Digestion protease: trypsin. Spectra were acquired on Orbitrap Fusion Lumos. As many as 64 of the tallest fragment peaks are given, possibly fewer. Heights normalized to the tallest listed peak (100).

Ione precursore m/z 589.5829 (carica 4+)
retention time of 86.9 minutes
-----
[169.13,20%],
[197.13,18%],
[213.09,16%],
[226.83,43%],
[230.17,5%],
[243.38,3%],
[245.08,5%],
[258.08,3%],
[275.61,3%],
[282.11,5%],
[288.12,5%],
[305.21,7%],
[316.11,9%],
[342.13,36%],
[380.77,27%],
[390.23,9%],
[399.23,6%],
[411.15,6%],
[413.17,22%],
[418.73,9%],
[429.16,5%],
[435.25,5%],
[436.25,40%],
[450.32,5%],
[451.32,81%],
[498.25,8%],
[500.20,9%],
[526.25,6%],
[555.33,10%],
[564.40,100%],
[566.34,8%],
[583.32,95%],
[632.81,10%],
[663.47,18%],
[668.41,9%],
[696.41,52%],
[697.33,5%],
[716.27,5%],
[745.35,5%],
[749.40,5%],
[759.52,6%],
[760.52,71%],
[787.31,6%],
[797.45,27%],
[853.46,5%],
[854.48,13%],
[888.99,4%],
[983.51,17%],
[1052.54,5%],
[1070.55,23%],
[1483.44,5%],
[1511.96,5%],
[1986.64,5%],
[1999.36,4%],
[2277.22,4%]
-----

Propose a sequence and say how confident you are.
{"(tmtpro)-MFITGESPDEALPVLK(tmtpro)": "high, 99%"}

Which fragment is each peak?
* 169.13 = int(PV-CO)
* 197.13 = int(PV)
* 213.09 = int(PD)
* 245.08 = int(DE)
* 288.12 = int(TGE)
* 305.21 = whole tag
* 316.11 = int(DEA)
* 342.13 = int(PDE)
* 380.77 = y4²⁺
* 413.17 = int(PDEA)
* 429.16 = int(ESPD)
* 436.25 = b1
* 451.32 = y1
* 526.25 = int(PDEAL)
* 555.33 = a2
* 564.40 = y2
* 583.32 = b2
* 663.47 = y3
* 668.41 = a3
* 696.41 = b3
* 760.52 = y4
* 797.45 = b4
* 854.48 = b5
* 983.51 = b6
* 1052.54 = b7-H2O
* 1070.55 = b7